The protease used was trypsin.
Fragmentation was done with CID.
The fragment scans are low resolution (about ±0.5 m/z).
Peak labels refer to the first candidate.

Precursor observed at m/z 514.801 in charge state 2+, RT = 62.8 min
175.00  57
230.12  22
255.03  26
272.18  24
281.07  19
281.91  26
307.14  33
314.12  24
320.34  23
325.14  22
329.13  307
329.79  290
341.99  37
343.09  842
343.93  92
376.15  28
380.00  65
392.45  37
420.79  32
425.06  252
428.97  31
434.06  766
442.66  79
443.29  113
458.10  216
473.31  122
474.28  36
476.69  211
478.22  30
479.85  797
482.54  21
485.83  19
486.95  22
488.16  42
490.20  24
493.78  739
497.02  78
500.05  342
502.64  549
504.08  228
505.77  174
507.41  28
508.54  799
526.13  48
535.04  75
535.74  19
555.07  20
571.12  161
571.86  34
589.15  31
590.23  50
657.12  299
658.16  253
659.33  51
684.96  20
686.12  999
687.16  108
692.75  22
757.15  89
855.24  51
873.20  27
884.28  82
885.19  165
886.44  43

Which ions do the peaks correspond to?
ion	m/z
y1	175.00
y2-NH3	255.03
y2	272.18
y3 or b1	343.09
y4 or b2	458.10
parent-H2O 2+	505.77
y5 or b3	571.12
y6	686.12
y6 isotope	687.16
b5	757.15

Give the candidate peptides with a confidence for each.
- (+229.16)-LDIDAPR, probability 0.95